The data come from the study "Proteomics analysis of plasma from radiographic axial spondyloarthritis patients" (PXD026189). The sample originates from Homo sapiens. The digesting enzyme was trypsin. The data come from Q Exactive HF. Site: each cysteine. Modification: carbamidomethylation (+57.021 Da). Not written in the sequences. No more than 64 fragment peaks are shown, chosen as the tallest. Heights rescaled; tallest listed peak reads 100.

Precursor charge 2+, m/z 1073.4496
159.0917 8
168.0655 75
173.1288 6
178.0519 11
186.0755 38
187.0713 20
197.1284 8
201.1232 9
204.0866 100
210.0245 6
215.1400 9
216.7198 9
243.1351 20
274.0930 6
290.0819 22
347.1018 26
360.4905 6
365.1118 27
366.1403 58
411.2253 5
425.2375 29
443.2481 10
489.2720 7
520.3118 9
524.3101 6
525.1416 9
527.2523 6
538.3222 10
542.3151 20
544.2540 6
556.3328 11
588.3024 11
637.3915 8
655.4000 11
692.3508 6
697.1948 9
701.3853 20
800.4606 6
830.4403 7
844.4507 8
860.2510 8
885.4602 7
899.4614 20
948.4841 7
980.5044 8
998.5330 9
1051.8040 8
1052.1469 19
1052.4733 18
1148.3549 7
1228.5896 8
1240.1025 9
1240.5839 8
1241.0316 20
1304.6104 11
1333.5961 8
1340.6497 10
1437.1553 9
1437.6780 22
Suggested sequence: ELISLVEDVSSNYDGCCEG (99%)
Formula: C87H136N22O37S2
Protein: Afamin (AFM, P43652)
Observed mass: 2144.885 Da
Order taken from the database: E1-L2, I3-S4, E7-D8, S10-N12, D14-G15, C17-G19
Explained peaks:
187.0713 → y2-18
215.1400 → a2
243.1351 → b2
347.1018 → y3-18
365.1118 → y3
425.2375 → b4-18
443.2481 → b4
525.1416 → y4
538.3222 → b5-18
556.3328 → b5
637.3915 → b6-18
655.4000 → b6
697.1948 → y6
860.2510 → y7
899.4614 → b8
998.5330 → b9
1148.3549 → y10